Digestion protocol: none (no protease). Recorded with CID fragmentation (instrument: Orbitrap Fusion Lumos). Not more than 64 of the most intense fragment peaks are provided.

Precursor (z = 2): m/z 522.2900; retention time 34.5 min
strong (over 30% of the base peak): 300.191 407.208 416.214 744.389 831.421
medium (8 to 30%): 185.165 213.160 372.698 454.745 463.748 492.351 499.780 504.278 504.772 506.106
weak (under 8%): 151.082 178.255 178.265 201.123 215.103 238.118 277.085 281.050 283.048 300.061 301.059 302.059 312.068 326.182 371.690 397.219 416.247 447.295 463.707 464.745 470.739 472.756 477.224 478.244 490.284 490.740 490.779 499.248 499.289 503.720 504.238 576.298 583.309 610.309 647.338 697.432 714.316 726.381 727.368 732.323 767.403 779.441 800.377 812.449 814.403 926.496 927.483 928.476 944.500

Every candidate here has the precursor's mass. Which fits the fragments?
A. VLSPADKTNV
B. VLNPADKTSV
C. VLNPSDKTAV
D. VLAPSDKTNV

A fits best. Counting the matched b and y ions gives 14 for A, 8 for B, 7 for C and 10 for D.

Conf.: very strong, 99%
Assignments: y8 at 831.421, y8-H2O²⁺ at 407.208, y7 at 744.389, y8²⁺ at 416.214, b3 at 300.191, b2 at 213.160, a2 at 185.165, y7²⁺ at 372.698, b9²⁺ at 463.748, b9-H2O²⁺ at 454.745, y5 at 576.298, y6 at 647.338, b8 at 812.449, y9²⁺ at 472.756, y9-NH3 at 927.483, y2-NH3 at 215.103, y7-H2O at 726.381, LS internal at 201.123, y7-NH3 at 727.368, b9 at 926.496, b6 at 583.309, y9 at 944.500